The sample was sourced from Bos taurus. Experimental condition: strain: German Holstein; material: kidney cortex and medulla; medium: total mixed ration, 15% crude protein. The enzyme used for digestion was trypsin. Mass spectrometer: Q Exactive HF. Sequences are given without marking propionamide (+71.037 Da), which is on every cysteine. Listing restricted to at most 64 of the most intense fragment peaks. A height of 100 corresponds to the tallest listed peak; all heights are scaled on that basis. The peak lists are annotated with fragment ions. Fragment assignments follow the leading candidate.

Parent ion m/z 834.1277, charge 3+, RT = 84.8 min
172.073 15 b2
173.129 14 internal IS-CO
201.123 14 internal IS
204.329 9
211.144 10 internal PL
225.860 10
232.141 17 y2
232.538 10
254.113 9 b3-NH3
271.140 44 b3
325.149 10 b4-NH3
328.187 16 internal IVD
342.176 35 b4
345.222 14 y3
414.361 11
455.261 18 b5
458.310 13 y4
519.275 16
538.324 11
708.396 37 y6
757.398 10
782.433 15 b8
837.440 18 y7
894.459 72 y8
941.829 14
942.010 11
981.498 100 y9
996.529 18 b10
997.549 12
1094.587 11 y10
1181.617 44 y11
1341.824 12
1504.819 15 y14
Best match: NGVAIVDIVDPLISLSGEYSIIGR, 99%
Modifications: none
Calculated mass: 2499.3585 Da
Matched intensity: 82%
Cleavages seen: 15 of 23
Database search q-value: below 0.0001
Neutral mass: 2499.361 Da
Order not fixed by the main ion series: N1-G2, V6-I8, V9-D10, P11-I13, Y19-S20, G23-R24